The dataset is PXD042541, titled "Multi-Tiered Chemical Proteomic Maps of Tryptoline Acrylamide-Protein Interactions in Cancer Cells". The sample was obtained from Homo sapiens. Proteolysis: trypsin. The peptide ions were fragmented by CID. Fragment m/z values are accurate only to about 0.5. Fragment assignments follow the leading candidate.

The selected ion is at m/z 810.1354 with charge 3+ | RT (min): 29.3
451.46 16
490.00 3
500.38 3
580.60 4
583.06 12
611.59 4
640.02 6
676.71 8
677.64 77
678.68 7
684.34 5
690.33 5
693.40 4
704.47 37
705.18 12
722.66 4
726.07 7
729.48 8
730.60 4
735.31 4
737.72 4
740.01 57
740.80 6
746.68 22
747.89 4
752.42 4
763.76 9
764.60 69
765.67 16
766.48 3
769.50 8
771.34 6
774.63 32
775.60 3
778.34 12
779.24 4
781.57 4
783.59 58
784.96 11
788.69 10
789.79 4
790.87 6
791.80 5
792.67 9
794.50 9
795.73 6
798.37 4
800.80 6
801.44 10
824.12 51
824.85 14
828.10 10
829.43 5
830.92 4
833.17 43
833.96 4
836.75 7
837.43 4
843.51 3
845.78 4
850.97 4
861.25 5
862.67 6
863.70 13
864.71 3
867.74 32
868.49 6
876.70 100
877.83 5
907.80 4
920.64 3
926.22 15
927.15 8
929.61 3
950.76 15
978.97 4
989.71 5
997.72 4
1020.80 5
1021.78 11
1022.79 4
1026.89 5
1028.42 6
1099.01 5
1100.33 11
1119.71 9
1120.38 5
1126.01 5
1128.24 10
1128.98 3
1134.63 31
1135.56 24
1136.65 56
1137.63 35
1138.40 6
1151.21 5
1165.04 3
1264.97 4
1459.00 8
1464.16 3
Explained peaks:
y1+: 451.46
y2+: 580.60
y3+: 677.64
y4+: 764.60
y5+: 863.70
y6+: 950.76
y7+: 1021.78
y12++: 726.07
b1+: 737.72
b3+: 907.80
b6++: 583.06
b8++: 640.02
b9++: 704.47
b10++: 740.01
b11++: 783.59
b12++: 833.17
b13++: 876.70
b15++: 989.71
y4-H2O+: 746.68
b11-H2O++: 774.63
b12-H2O++: 824.12
b13-H2O++: 867.74
y3+ 13C: 678.68
y4+ 13C: 765.67
y5+ 13C: 864.71
y7+ 13C: 1022.79
Shortlist:
1. (+304.21)-K(+304.21)LGAGEGGEASVSPEK(+304.21) (0.99)
Precursor mass error: +2.2 ppm
Cleavages seen: 12 of 15
Observed mass: 2427.384 Da
Stretches of unproven order: L2-G3, G5-E6